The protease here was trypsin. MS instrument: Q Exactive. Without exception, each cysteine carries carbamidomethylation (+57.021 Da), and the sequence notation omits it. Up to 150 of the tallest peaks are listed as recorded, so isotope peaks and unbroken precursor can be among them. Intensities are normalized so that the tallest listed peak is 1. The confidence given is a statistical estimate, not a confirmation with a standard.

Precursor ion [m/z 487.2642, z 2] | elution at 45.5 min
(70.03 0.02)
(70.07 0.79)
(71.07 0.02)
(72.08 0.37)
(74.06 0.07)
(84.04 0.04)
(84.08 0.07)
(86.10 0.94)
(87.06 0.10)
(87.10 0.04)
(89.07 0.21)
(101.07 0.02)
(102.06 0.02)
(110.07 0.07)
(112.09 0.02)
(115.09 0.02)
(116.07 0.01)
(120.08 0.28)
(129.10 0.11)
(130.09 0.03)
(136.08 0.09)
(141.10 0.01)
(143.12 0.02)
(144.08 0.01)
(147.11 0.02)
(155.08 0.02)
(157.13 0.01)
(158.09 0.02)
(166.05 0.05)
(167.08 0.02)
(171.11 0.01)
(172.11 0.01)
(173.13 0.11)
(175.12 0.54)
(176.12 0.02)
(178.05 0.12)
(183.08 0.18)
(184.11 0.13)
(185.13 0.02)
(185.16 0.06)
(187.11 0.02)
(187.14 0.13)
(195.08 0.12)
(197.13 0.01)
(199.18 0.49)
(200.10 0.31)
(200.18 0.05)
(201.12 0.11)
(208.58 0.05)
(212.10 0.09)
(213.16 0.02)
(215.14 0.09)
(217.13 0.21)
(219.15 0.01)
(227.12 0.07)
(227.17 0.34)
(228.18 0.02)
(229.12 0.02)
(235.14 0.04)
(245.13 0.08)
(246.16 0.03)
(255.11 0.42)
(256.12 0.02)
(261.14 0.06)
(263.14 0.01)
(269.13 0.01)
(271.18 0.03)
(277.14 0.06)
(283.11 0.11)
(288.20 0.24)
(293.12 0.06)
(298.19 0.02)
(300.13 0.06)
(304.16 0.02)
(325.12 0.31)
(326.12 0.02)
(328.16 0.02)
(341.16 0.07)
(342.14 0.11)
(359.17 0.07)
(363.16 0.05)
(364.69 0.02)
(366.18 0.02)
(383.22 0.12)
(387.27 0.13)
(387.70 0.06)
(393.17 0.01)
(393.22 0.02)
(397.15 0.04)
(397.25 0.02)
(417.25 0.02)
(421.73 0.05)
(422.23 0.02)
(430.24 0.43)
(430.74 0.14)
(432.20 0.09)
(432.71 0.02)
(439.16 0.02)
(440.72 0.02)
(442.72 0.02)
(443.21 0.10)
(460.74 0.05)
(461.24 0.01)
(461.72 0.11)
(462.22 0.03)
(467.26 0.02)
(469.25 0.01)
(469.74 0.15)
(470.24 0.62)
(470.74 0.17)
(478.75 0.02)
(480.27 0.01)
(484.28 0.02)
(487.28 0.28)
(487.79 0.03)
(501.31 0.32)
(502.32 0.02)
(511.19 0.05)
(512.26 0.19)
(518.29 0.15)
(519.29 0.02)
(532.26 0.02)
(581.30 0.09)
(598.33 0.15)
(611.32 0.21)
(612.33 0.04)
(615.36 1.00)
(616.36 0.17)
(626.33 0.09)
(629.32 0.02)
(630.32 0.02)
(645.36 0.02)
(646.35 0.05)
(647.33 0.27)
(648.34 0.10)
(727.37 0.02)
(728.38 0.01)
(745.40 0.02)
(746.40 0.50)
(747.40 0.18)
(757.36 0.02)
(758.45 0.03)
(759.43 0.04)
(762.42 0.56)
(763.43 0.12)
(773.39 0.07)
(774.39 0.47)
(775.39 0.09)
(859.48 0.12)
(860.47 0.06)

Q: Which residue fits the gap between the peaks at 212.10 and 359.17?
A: The observed gap, 147.07, agrees with the residue mass of phenylalanine (F), 147.07.

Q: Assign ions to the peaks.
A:
mz,ion
615.36,y5
86.10,Imm-L/I
70.07,Imm-P
762.42,y6
175.12,y1
430.24,y7++
72.08,Imm-V
501.31,y4
120.08,Imm-F
288.20,y2
217.13,internal PF-CO
616.36,y5 M+1
598.33,y5-NH3
430.74,y7++ M+1
387.27,y3
184.11,a2
859.48,y7
195.08,b2-NH3
763.43,y6 M+1
342.14,b3-NH3
87.06,a1
212.10,b2
245.13,internal PF
341.16,b3-H2O
359.17,b3
185.16,internal VI-CO
421.73,y7-NH3++
87.10,Imm-L/I M+1
271.18,y2-NH3
422.23,y7-NH3++ M+1
328.16,internal NNV
158.09,y1-NH3
71.07,Imm-P M+1
478.75,p-NH3++
502.32,y4 M+1
484.28,y4-NH3
112.09,Imm-R-NH3
745.40,y6-NH3
176.12,y1 M+1
213.16,internal VI

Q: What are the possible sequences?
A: NPFNNVIR - 99%